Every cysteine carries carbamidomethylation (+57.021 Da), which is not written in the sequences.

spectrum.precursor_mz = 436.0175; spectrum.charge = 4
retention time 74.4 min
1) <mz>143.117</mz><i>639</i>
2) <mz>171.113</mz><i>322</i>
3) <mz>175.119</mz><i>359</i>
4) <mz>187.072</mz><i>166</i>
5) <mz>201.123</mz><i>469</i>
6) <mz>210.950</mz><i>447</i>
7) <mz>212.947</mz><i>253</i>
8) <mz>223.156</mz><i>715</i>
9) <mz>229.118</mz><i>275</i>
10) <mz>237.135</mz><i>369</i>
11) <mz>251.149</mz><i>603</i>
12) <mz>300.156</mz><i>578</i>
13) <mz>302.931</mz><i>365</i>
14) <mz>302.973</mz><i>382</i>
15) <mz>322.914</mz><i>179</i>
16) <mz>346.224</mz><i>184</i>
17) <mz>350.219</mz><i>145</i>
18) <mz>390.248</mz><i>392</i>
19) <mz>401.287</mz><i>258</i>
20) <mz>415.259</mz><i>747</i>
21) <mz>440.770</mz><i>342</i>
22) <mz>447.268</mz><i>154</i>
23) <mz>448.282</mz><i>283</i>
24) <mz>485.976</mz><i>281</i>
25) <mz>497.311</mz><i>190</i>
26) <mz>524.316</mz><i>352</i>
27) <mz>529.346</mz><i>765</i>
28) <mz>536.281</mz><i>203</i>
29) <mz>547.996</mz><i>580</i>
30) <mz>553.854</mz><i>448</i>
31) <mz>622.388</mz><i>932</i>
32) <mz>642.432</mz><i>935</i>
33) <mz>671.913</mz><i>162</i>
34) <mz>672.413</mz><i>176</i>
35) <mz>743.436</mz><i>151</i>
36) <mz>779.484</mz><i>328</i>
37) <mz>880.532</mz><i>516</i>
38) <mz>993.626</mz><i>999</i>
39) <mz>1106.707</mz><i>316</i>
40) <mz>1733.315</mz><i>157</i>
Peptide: VADLVHILTHLQLLR (secure, 99%)
Mass error: -0.1 ppm; Matched intensity: 85%; Cleavages seen: 13 of 14; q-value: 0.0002; Protein's organism: Homo sapiens; Observed mass: 1740.041 Da
Assignments:
* 143.117 = a2
* 171.113 = b2
* 175.119 = y1
* 187.072 = internal-AD
* 201.123 = internal-DL-28
* 223.156 = internal-HI-28
* 229.118 = internal-DL
* 237.135 = internal-VH
* 251.149 = internal-HI
* 300.156 = internal-ADL
* 350.219 = internal-LVH
* 390.248 = y6^2
* 401.287 = y3
* 415.259 = y10^3
* 440.770 = y7^2
* 448.282 = y11^3
* 485.976 = y12^3
* 497.311 = y8^2
* 524.316 = y13^3
* 529.346 = y4
* 547.996 = y14^3
* 553.854 = y9^2
* 622.388 = y10^2
* 642.432 = y5
* 671.913 = y11^2
* 672.413 = y11^2 iso1
* 779.484 = y6
* 880.532 = y7
* 993.626 = y8
* 1106.707 = y9

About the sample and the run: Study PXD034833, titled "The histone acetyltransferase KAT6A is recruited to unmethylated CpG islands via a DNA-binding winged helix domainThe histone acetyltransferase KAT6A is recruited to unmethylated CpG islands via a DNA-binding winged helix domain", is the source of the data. Organism of origin: Homo sapiens. Sample details: strain: HEK293; material: cells; extract: FLAG immunoprecipitation. Enzymatic digestion was performed using trypsin. Note that the data were acquired on Q Exactive HF with HCD fragmentation.